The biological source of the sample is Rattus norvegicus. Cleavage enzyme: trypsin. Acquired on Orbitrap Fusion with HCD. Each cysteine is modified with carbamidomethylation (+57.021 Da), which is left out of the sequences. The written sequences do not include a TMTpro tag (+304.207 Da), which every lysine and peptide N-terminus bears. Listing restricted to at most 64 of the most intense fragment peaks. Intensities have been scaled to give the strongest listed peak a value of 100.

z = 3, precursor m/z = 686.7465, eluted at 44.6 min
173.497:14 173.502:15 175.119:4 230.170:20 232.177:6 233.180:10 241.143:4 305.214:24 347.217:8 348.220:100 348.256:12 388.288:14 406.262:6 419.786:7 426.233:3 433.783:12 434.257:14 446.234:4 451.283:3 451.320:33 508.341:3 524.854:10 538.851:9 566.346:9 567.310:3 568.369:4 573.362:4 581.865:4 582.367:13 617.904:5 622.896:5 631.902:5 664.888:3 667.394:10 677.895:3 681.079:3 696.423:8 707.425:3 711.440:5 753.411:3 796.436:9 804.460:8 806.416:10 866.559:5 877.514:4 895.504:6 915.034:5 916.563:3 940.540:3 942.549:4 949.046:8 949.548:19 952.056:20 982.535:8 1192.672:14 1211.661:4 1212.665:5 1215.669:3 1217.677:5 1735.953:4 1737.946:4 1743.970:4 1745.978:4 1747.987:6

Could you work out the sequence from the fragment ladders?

Precursor record: m/z 686.7465 | charge 3+ | neutral mass 2057.218 Da.

y series, C-terminal residue first, counted from water plus a proton (19.018):
y1 451.320: +432.302 = K(+304.21)
y2 566.346: +115.026 = D
y3 667.394: +101.048 = T
y4 796.436: +129.042 = E
y5 895.504: +99.068 = V
y6 982.535: +87.031 = S
y8 1192.672: +210.137 = a gap consistent with L/I + P
Last y -> MH+ (whole peptide): 865.55 = a gap consistent with E + K(+304.21), after taking off the terminal +304.21

b ions: N-terminus first, starting mass one proton (1.007):
b1 434.257: +433.250 = E with the terminal +304.21
b2 866.559: +432.302 = K(+304.21)

Combined: EK[210.137]SVETDK. These steps give only the mass of each gap.

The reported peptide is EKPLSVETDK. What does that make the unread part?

210.137 = PL (calculated 210.137)
Peptide mass: 2057.219 Da (calculated).

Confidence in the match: high
Fragment annotation: {"305.21": "tag ion", "406.26": "a1", "433.78": "b2++", "434.26": "b1", "451.32": "y1", "538.85": "b4++", "566.35": "y2", "573.36": "b5-H2O++", "582.37": "b5++", "622.90": "b6-H2O++", "631.90": "b6++", "667.39": "y3", "696.42": "b7++", "796.44": "y4", "804.46": "b9++", "866.56": "b2", "895.50": "y5", "982.54": "y6", "1192.67": "y8"}